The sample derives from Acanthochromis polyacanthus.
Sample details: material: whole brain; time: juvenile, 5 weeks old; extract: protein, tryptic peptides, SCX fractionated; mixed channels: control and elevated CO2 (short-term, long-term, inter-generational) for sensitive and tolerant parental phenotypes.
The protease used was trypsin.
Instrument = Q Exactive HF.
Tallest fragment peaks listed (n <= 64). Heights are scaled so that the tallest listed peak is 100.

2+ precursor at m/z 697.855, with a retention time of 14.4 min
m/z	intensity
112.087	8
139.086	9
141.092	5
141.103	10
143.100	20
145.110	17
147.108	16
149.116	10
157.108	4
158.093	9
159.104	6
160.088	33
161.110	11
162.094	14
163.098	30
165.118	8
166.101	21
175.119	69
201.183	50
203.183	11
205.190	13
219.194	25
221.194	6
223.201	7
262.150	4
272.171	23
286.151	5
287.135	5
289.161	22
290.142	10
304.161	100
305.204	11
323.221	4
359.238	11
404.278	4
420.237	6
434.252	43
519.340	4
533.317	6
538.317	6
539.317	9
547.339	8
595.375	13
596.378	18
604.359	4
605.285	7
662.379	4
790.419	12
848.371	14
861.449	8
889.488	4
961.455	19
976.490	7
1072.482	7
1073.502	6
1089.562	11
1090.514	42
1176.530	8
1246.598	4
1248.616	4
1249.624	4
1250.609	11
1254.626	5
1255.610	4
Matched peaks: {"175.12": "y1 +R", "304.16": "y2 +E", "605.29": "y5 +VSD", "848.37": "y8 +GGE", "961.46": "y9 +L", "434.25": "b1 +[iTRAQ8plex]-E", "547.34": "b2 +L", "604.36": "b3 +G", "790.42": "b5 +GE", "889.49": "b6 +V", "157.11": "y1-H2O", "158.09": "y1-NH3", "286.15": "y2-H2O", "287.14": "y2-NH3", "519.34": "a2", "112.09": "imm R-NH3"}
ID: [iTRAQ8plex]-ELGGEVSDER - 0.99
Modifications: an iTRAQ 8-plex tag on the N-terminus
Explained intensity: 34%
Order not fixed by the main ion series: G4-E5, S7-D8